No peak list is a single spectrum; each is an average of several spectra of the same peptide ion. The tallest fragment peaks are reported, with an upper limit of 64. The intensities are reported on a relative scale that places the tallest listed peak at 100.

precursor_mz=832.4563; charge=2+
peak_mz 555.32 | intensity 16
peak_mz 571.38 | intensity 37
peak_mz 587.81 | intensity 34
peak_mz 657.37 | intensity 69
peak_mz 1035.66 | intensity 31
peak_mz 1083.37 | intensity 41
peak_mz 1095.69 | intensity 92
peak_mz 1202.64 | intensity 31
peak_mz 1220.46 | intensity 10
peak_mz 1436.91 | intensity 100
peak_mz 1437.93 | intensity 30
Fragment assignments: y5 = 657.37 | y12 = 1436.91 | y12 M+1 = 1437.93
Assignment: QVDINPQIVFSYIK (low)

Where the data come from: The origin of the sample is Escherichia coli. Fragmentation mode: HCD. Low-resolution MS/MS; allow 0.5 m/z on fragment masses.